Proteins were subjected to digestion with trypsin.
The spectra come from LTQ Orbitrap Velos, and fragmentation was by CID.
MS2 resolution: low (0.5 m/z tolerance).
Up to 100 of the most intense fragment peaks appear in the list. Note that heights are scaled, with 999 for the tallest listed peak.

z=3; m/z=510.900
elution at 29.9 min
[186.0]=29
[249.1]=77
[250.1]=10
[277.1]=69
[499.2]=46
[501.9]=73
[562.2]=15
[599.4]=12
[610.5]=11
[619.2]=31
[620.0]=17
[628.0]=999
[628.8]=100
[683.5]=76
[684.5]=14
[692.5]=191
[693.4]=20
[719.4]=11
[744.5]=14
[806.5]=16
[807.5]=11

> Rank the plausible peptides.
FEGNNYSEEWKK, 99%

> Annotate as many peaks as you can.
a2 (249.1), b2 (277.1), y10++ (628.0), y11++ (692.5), y6 (806.5)

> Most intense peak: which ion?
At m/z 628.0 the ion is y10++, which denotes the last 10 residues (GNNYSEEWKK), charge 2+.

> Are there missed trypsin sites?
Total missed: 1 (after K11).

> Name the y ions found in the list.
y6, y10 and y11.

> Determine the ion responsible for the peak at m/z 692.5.
m/z 692.5 represents y11++, namely the last 11 residues (EGNNYSEEWKK), charge 2+.